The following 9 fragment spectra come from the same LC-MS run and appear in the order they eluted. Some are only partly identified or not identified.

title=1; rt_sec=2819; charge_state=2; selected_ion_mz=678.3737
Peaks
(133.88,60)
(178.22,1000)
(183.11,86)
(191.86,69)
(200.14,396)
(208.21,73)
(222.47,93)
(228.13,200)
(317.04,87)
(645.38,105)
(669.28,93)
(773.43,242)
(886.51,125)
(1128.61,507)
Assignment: NIGGQIQEK[+114.0429]VR (0.90)
Calculated monoisotopic mass: 1354.7317 Da
Intensity explained: 50%
From protein: Protein unc-45 homolog A (UNC45A, Q9H3U1)
Order not fixed by the main ion series: N1-I2, G3-Q5, E8-R11
Peak annotations:
- 645.38: y4
- 773.43: y5
- 886.51: y6
- 1128.61: y9
- 228.13: b2
- 200.14: a2

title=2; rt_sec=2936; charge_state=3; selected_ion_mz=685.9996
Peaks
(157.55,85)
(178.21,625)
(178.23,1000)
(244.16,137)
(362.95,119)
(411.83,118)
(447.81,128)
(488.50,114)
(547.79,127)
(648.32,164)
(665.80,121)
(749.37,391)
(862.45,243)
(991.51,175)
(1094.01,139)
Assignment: NK[+114.0429]GVYSSTNELTTDSTPK (0.90)
Calculated monoisotopic mass: 2054.9756 Da
Intensity explained: 30%
From protein: NEDD4-binding protein 1 (N4BP1, O75113)
Order not fixed by the main ion series: N1-N9, T13-T16, P17-K18
Peak annotations:
- 244.16: y2
- 648.32: y6
- 749.37: y7
- 862.45: y8
- 991.51: y9

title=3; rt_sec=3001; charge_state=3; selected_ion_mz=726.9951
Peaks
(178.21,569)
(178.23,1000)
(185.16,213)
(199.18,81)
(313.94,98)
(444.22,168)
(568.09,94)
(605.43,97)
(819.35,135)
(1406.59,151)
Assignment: VLEAC[+57.0215]SIAC[+57.0215]NK[+114.0429]NTC[+57.0215]PGDR (0.60)
Peak annotations:
- 444.22: y4
- 819.35: y7
- 1406.59: y11
- 185.16: a2

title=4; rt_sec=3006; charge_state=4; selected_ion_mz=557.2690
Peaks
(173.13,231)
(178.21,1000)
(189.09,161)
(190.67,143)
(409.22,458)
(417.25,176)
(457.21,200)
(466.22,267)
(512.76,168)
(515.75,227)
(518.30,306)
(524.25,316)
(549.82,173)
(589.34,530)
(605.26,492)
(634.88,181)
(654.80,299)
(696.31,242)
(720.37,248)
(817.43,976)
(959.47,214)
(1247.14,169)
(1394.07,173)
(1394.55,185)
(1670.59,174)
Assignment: YDPHTGHWTNVTPMATK[+114.0429]R (0.90)
Calculated monoisotopic mass: 2225.0436 Da
Intensity explained: 48%
From protein: Kelch-like protein 12 (KLHL12, Q53G59)
Order not fixed by the main ion series: Y1-N10, K17-R18
Peak annotations:
- 417.25: y2
- 518.30: y3
- 589.34: y4
- 720.37: y5
- 817.43: y6
- 409.22: y6²⁺
- 605.26: b10²⁺
- 654.80: b11²⁺
- 696.31: b12-H2O²⁺

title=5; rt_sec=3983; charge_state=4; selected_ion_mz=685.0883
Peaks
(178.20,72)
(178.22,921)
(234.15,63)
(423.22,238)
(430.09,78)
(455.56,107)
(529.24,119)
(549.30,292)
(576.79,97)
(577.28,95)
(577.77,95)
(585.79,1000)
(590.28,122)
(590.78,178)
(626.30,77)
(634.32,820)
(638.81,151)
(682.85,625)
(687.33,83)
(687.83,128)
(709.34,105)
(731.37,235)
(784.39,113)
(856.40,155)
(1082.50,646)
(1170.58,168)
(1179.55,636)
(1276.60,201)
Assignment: K[+114.0429]QENKDEALPPPPPPEFC[+57.0215]PAFSK (0.80); alternatively KQENK[+114.0429]DEALPPPPPPEFC[+57.0215]PAFSK (0.15)
Too few site-determining ions to place the modification firmly.
From protein: E3 ubiquitin-protein ligase UBR1 (UBR1, Q8IWV7)
Peak annotations, assuming the first:
- 234.15: y2
- 549.30: y5
- 709.34: y6
- 856.40: y7
- 1082.50: y9
- 1179.55: y10
- 590.28: y10²⁺
- 1276.60: y11
- 638.81: y11²⁺
- 687.33: y12²⁺
- 784.39: y14²⁺
- 529.24: b8²⁺
- 1170.58: b9
- 585.79: b9²⁺
- 634.32: b10²⁺
- 423.22: b10³⁺
- 682.85: b11²⁺
- 455.56: b11³⁺
- 731.37: b12²⁺
- 576.79: b9-H2O²⁺
- 577.28: b9-NH3²⁺
- 590.78: y10²⁺ 13C
- 687.83: y12²⁺ 13C

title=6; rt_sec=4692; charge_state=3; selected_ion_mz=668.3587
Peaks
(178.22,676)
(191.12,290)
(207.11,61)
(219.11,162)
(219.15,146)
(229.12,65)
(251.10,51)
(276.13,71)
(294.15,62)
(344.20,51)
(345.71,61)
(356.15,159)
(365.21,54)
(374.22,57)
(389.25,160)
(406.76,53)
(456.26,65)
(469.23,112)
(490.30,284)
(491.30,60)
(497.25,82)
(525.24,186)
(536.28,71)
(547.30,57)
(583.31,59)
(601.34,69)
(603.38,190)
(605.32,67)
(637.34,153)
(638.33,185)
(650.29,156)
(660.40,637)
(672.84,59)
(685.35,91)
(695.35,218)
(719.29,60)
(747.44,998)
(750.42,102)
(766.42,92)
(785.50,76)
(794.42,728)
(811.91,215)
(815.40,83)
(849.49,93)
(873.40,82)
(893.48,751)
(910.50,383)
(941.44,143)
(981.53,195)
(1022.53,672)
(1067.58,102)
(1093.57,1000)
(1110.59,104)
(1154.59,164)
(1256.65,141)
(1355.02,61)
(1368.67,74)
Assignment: [-17.0265]-QLYHLGVVEAYSGLTK[+114.0429]K (0.90); alternatively [-17.0265]-QLYHLGVVEAYSGLTKK[+114.0429] (0.05)
Too few site-determining ions to place the modification firmly.
Calculated monoisotopic mass: 2002.0524 Da
Intensity explained: 66%
From protein: ATP-dependent RNA helicase A (DHX9, Q08211)
Order not fixed by the main ion series: Q1-H4, K16-K17
Peak annotations, assuming the first:
- 389.25: y2
- 490.30: y3
- 603.38: y4
- 660.40: y5
- 747.44: y6
- 374.22: y6²⁺
- 910.50: y7
- 981.53: y8
- 1110.59: y9
- 605.32: y10²⁺
- 525.24: b4
- 638.33: b5
- 695.35: b6
- 794.42: b7
- 893.48: b8
- 1022.53: b9
- 1093.57: b10
- 547.30: b10²⁺
- 1256.65: b11
- 365.21: y6-H2O²⁺
- 207.11: b2-H2O
- 497.25: a4
- 766.42: a7
- 229.12: VE internal
- 251.10: YS internal
- 344.20: TK[+114.0429] internal

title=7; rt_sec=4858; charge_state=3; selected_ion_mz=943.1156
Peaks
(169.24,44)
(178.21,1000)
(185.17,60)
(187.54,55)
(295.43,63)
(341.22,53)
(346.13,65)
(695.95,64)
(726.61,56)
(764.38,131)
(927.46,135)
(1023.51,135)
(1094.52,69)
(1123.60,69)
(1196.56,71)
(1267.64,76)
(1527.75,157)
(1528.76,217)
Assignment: VLQQGDIGEC[+57.0215]AEPYMIFK[+114.0429]EADATK (0.55)
Peak annotations:
- 1023.51: y8
- 1267.64: y10
- 1527.75: y12
- 764.38: y12²⁺
- 341.22: b3
- 185.17: a2
- 1528.76: y12 13C

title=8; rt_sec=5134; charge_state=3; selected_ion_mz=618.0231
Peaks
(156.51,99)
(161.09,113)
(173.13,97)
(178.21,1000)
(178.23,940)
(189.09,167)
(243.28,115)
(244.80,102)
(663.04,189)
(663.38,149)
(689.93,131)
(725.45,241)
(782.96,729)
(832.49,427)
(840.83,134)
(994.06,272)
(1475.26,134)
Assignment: STVDAEAVHKLLTLIK[+114.0429] (0.65); alternatively STVDAEAVHK[+114.0429]LLTLIK (0.25)
Too few site-determining ions to place the modification firmly.
From protein: DNA mismatch repair protein Msh6 (MSH6, P52701)
Peak annotations, assuming the first:
- 689.93: y11²⁺
- 725.45: y12²⁺
- 782.96: y13²⁺
- 832.49: y14²⁺
- 189.09: b2
- 161.09: a2

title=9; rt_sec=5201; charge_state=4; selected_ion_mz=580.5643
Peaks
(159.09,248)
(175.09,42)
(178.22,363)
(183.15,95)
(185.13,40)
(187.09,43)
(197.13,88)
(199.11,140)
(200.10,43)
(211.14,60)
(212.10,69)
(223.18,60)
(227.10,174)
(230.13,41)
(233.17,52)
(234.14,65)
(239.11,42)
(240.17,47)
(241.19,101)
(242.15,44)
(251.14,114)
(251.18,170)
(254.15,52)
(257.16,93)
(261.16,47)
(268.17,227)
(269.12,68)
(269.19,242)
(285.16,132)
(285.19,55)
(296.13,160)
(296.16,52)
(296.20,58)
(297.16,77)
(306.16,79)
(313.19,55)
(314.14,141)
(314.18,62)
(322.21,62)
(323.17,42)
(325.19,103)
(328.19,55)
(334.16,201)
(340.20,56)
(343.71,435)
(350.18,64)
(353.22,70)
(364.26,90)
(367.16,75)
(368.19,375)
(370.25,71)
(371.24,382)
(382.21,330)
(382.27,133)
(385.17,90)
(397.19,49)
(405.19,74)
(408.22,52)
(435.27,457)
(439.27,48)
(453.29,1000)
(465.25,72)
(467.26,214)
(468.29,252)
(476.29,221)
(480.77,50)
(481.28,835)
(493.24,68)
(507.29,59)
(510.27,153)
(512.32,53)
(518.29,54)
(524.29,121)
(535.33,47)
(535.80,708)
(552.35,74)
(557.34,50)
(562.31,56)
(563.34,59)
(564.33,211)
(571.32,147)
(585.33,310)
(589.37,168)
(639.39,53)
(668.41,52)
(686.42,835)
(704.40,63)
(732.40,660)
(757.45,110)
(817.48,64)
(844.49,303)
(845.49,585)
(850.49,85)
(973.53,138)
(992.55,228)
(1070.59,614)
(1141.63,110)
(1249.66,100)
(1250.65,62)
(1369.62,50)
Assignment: KEDLVFIFWAPESAPLK[+114.0429]SK (0.95)
Calculated monoisotopic mass: 2318.2311 Da
Intensity explained: 50%
Order not fixed by the main ion series: K1-D3, L4-V5, S18-K19
Peak annotations:
- 234.14: y2
- 476.29: y3
- 589.37: y4
- 197.13: y4³⁺
- 686.42: y5
- 343.71: y5²⁺
- 757.45: y6
- 844.49: y7
- 973.53: y8
- 325.19: y8³⁺
- 1070.59: y9
- 535.80: y9²⁺
- 1141.63: y10
- 571.32: y10²⁺
- 187.09: b3²⁺
- 585.33: b5
- 732.40: b6
- 845.49: b7
- 992.55: b8
- 1249.66: b10
- 668.41: y5-H2O
- 562.31: y10-H2O²⁺
- 557.34: a5
- 704.40: a6
- 817.48: a7
- 296.13: PES-H2O internal
- 314.14: PES internal
- 328.19: DLV internal
- 385.17: APES internal
- 405.19: FWA internal
- 453.29: PLK[+114.0429] internal
- 507.29: VFIF internal
- 159.09: imm(W)

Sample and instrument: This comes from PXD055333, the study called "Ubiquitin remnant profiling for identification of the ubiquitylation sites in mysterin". Organism of origin: Homo sapiens. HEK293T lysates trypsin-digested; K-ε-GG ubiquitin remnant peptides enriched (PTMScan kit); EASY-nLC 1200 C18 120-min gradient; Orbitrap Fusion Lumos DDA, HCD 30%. Sample conditions: strain: HEK293T; material: cells; extract: K-ε-GG ubiquitin remnant peptide enrichment. The digest was prepared with trypsin. Run on Orbitrap Fusion Lumos, fragmented with HCD.